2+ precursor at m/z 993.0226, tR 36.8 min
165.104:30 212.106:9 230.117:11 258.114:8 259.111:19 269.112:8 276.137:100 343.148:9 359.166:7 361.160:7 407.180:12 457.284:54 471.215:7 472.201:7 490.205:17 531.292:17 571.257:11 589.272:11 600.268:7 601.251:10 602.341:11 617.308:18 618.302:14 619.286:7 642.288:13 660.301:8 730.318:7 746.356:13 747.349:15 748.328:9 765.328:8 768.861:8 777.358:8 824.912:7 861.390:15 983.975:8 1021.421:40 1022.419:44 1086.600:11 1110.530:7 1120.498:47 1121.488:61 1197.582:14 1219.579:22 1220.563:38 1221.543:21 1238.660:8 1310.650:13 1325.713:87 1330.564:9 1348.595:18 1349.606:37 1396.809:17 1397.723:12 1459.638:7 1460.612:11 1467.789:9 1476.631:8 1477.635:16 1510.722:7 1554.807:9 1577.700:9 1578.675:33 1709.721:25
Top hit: SGASGASAAPAASAAAALAPSATR - 0.60
Measured neutral mass: 1984.031 Da
Explained peaks:
* 531.292 = y5
* 571.257 = b8-H2O
* 642.288 = b9-H2O
* 660.301 = b9
* 1086.600 = y12
* 1110.530 = b15-H2O
* 1325.713 = y15
* 1467.789 = y17
* 1554.807 = y18
Probable second peptide in the scan: FQMTQEVVC(+57.02)DEC(+57.02)PNVK, charge 2, m/z 992.45; its peaks: b2 276.137, y5 617.308, y6 746.356, b6 765.328, y11 1348.595, y13 1577.700

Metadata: Sample: Homo sapiens. Conditions of this sample: strain: HK-2; material: cells. For digestion, trypsin was used. Peptides were fragmented with HCD and the spectra were recorded on Q Exactive.